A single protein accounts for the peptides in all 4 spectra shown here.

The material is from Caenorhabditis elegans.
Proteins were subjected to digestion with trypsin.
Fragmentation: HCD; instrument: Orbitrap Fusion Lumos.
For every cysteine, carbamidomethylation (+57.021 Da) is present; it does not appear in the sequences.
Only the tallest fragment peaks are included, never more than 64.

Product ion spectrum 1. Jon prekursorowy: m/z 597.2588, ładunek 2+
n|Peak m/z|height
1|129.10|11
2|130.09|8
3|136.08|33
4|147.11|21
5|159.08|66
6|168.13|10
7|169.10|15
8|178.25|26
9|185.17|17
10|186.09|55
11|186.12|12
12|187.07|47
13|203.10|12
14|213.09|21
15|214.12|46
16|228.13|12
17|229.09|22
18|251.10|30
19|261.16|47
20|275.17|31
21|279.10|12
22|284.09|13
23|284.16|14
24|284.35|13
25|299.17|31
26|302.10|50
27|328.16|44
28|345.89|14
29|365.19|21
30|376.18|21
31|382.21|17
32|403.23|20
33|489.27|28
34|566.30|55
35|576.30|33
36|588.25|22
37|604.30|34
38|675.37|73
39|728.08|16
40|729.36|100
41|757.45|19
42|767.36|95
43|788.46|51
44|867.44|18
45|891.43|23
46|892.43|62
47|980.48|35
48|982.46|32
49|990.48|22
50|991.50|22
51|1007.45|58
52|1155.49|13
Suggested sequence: DADYYYQGAK
Conf.: 0.99
Other possibilities: n/a
Ions assigned: 147.11: y1+; 275.17: y3+; 403.23: y4+; 566.30: y5+; 729.36: y6+; 365.19: y6++; 892.43: y7+; 1007.45: y8+; 187.07: b2+; 302.10: b3+; 129.10: y1-H2O+; 130.09: y1-NH3+; 284.09: b3-H2O+; 159.08: a2+; 136.08: Y immonium
Likely co-fragmented peptide: VNNVYDIDNK, 2+, precursor 597.29. Ions: 214.12: b2+; 261.16: y2+; 328.16: b3+; 376.18: y3+; 489.27: y4+; 604.30: y5+; 767.36: y6+; 980.48: y8+

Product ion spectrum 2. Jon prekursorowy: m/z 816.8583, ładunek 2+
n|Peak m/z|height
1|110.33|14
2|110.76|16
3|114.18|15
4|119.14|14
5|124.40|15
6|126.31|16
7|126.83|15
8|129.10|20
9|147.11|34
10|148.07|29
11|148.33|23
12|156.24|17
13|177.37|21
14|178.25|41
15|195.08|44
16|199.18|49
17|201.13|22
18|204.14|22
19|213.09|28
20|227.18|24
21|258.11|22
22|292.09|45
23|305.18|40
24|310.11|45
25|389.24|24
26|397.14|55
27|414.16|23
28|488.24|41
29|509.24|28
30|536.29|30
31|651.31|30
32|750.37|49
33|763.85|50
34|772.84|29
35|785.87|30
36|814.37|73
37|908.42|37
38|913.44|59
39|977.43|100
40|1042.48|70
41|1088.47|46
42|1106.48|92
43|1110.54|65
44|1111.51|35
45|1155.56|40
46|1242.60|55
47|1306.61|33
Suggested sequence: NPDSLEYYDM[+15.9949]LEK
Conf.: 0.99
Other possibilities: n/a
Ions assigned: 147.11: y1+; 389.24: y3+; 536.29: y4+; 651.31: y5+; 814.37: y6+; 977.43: y7+; 1106.48: y8+; 414.16: b4+; 129.10: y1-H2O+; 750.37: y6-CH4SO+; 913.44: y7-CH4SO+; 1042.48: y8-CH4SO+; 1088.47: y8-H2O+; 1155.56: y9-CH4SO+; 1242.60: y10-CH4SO+; 195.08: b2-NH3+; 310.11: b3-NH3+; 397.14: b4-NH3+; 509.24: b5-H2O+

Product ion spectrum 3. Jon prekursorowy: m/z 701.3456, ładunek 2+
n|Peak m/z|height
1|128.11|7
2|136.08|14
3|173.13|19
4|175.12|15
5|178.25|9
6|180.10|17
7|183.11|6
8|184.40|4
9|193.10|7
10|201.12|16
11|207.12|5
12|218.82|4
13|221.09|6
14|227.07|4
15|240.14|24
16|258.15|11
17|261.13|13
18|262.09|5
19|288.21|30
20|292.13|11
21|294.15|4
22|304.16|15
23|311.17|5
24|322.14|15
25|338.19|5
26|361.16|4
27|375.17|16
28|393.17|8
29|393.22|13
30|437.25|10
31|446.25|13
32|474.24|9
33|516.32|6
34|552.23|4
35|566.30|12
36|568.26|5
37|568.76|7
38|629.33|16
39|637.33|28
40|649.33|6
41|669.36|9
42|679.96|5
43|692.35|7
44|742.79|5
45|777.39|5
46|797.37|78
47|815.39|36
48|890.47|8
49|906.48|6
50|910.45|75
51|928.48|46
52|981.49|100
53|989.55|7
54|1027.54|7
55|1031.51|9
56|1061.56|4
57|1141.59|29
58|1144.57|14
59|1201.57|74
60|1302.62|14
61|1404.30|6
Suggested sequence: VTGYALCAEVYR
Conf.: 0.99
Other possibilities: n/a
Ions assigned: 175.12: y1+; 338.19: y2+; 437.25: y3+; 566.30: y4+; 637.33: y5+; 797.37: y6+; 910.45: y7+; 981.49: y8+; 1201.57: y10+; 1302.62: y11+; 201.12: b2+; 258.15: b3+; 183.11: b2-H2O+; 240.14: b3-H2O+; 474.24: b5-H2O+; 173.13: a2+; 692.35: precursor-H2O++; 193.10: internal-GY-CO; 221.09: internal-GY; 292.13: internal-GYA; 322.14: internal-TGY; 136.08: Y immonium

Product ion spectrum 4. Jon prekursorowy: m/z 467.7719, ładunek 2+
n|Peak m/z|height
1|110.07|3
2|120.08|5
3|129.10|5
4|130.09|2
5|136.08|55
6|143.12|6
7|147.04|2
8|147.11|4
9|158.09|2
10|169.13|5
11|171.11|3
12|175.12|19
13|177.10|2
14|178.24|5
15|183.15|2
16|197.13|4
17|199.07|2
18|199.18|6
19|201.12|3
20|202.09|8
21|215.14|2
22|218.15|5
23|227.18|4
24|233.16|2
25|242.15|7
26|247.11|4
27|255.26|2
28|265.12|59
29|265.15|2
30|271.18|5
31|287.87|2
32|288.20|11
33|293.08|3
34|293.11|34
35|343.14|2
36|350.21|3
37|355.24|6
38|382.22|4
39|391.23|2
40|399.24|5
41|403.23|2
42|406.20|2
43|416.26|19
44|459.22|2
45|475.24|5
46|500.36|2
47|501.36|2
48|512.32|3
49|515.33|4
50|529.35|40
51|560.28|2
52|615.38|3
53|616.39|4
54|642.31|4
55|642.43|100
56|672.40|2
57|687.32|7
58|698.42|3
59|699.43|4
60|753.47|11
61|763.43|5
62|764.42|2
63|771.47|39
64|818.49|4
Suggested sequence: YELLQLR
Conf.: 0.99
Other possibilities: n/a
Ions assigned: 175.12: y1+; 288.20: y2+; 416.26: y3+; 529.35: y4+; 642.43: y5+; 771.47: y6+; 293.11: b2+; 406.20: b3+; 158.09: y1-NH3+; 271.18: y2-NH3+; 399.24: y3-NH3+; 512.32: y4-NH3+; 753.47: y6-H2O+; 265.12: a2+; 199.18: internal-LL-CO; 227.18: internal-LL; 242.15: internal-LQ; 355.24: internal-LLQ; 136.08: Y immonium

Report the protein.
N-alpha-acetyltransferase 16, NatA auxiliary subunit (hpo-29, Q8WTL6).

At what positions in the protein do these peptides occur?
YELLQLR (145-151), NPDSLEYYDMLEK (259-271), DADYYYQGAK (559-568), VTGYALCAEVYR (667-678).

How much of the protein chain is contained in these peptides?
5%, that is 42 of 852 residues.